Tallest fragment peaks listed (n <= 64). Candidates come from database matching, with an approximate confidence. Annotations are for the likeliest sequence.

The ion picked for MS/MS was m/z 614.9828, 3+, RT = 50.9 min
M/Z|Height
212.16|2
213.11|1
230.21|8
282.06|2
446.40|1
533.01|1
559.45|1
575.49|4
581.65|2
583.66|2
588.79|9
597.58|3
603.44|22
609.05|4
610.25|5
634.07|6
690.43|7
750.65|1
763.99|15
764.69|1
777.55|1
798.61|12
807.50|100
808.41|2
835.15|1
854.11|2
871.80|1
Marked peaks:
| m/z | ion |
|---|---|
| 634.07 | y10 2+ |
| 690.43 | y11 2+ +L |
| 763.99 | y12 2+ +F |
| 807.50 | y13 2+ +S |
| 581.65 | y14 3+ +Q |
| 230.21 | b2 +TQ |
| 798.61 | y13-H2O 2+ |
| 609.05 | precursor-H2O 3+ |
Suggested sequence: TQSFLTW[Trp->Kynurenin]ESLESVRR (confidence 75%)
Precursor neutral mass: 1841.927 Da

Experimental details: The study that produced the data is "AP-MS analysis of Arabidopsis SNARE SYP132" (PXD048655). Species: Arabidopsis thaliana. Sample details: material: plasma membrane fraction, GFP-trap co-immunoprecipitate. Digestion: trypsin. MS instrument: LTQ Orbitrap Elite | fragmentation: CID. Expect fragment mass errors of up to 0.5 m/z.